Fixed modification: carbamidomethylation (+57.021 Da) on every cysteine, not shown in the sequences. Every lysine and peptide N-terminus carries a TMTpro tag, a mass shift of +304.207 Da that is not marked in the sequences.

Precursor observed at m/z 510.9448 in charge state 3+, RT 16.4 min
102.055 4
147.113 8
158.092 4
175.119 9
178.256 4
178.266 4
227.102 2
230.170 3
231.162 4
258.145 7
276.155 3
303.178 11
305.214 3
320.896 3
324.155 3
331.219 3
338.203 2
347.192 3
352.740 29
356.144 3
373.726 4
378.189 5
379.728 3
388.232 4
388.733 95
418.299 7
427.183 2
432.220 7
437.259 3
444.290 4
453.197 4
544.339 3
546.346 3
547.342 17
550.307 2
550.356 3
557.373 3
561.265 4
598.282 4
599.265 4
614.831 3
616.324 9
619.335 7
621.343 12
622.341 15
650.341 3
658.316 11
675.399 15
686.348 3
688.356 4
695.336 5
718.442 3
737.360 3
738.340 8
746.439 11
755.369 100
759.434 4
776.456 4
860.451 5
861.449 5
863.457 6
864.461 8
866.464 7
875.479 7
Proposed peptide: RLSDPPEEAGR
Probability: 0.99
Modifications: only the fixed ones
Calculated mass: 1529.8123 Da
Precursor error: +0.2 ppm
Explained intensity: 56%
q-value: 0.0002
Protein match: COX assembly mitochondrial protein 2 homolog (Cmc2, Q8K199)
Location: 69-79
Organism: Mus musculus
Residues the ladder does not order: L2-S3
Fragment matches:
ion	m/z
imm E	102.055
y1-NH3	158.092
y1	175.119
internal PE	227.102
b1²⁺	231.162
y3	303.178
tag ion	305.214
internal PPE	324.155
b3²⁺	331.219
internal PEE	356.144
y7²⁺	378.189
b4-H2O²⁺	379.728
b4²⁺	388.733
internal PEEA	427.183
y4	432.220
b5²⁺	437.259
internal PPEE	453.197
b7²⁺	550.307
b2-NH3	557.373
y5	561.265
b8²⁺	614.831
b9²⁺	650.341
y6	658.316
y7-H2O	737.360
y7-NH3	738.340
y7	755.369
b4-NH3	759.434
b4	776.456

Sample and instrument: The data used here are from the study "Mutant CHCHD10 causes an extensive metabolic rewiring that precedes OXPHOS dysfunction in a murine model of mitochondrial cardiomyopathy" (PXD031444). The material is from Mus musculus. Sample conditions: material: heart. The peptides come from proteins digested with trypsin. Instrument: Orbitrap Fusion Lumos, HCD.